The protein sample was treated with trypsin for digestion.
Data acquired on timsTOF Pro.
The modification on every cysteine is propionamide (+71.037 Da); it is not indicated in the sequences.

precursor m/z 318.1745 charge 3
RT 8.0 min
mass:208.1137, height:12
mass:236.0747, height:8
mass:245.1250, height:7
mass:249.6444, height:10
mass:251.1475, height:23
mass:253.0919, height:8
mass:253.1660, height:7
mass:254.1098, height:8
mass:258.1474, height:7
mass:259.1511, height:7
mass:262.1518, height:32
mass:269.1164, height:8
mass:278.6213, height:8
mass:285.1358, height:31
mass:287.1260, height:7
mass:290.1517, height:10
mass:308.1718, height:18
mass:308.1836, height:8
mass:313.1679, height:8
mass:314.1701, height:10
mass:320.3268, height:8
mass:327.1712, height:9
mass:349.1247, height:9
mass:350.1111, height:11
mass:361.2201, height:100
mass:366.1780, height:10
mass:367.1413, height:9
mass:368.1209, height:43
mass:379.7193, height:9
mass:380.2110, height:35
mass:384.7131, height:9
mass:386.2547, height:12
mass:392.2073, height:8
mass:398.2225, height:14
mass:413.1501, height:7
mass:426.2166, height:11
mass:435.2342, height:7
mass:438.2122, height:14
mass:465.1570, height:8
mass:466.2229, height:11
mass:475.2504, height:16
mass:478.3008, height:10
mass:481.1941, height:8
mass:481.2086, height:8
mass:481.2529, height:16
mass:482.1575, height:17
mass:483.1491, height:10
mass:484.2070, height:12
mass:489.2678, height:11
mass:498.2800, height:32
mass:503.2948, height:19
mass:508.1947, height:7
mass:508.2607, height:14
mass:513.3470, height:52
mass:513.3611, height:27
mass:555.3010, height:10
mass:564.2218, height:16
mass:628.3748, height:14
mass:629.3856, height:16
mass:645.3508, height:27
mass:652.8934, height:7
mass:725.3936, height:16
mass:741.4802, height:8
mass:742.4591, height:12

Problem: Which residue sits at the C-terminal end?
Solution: Arginine [R].

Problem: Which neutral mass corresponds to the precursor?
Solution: 951.502 Da, which is the difference m/z − 1.00728 multiplied by 3.

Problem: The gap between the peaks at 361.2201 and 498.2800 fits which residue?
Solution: Between the peaks lies a gap of 137.0599, matching histidine (H), for which the residue mass is 137.0589.

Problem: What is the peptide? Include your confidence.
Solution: GHLFHVSR
Reliability: 0.98
Other contenders: n/a

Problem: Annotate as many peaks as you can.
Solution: 245.13 (y2-NH3) | 249.64 (y4^2+) | 262.15 (y2) | 308.17 (b3) | 314.17 (y5-H2O^2+) | 361.22 (y3) | 379.72 (y6^2+) | 398.22 (internal-HLF) | 481.25 (y4-NH3) | 498.28 (y4) | 645.35 (y5)